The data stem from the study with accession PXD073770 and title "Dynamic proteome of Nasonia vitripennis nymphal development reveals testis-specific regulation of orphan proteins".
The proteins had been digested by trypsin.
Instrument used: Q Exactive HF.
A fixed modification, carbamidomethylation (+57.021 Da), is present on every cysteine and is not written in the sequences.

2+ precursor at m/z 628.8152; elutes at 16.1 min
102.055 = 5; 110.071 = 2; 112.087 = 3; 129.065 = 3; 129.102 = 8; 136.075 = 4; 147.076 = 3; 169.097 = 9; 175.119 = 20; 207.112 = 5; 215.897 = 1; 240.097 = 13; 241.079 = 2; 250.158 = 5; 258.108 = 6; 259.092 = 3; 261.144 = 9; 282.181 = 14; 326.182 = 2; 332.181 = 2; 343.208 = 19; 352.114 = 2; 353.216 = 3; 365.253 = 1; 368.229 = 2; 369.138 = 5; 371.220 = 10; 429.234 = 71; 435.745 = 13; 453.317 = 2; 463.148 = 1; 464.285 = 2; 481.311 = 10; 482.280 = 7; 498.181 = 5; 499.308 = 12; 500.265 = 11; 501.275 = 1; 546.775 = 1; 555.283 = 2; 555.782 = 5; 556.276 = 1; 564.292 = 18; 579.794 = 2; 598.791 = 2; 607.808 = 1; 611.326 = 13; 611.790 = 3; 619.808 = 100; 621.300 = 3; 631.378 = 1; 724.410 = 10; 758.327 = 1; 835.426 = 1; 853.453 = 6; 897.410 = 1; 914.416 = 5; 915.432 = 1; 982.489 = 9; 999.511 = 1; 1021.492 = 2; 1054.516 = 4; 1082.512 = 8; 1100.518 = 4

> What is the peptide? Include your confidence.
{"EQEELERPAR": "secure, 99%"}

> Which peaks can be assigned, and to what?
102.055  a1
112.087  imm R-17
169.097  int(PA)
175.119  y1
240.097  b2-18
241.079  b2-17
258.108  b2
259.092  int(EE)
326.182  y3-17
343.208  y3
369.138  b3-18
371.220  y6^2
435.745  y7^2
482.280  y4-17
498.181  b4-18
499.308  y4
500.265  y8^2
555.283  y9-18^2
555.782  y9-17^2
564.292  y9^2
611.326  y5-17
619.808  prec-18^2
724.410  y6-17
758.327  b6
853.453  y7-17
914.416  b7
982.489  y8-17
999.511  y8
1054.516  a9
1082.512  b9

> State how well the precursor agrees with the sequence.
Calculation gives m/z 628.8151, hence an error of +0.1 ppm.

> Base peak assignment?
m/z 619.808, ion prec-18^2, the whole peptide after loss of water.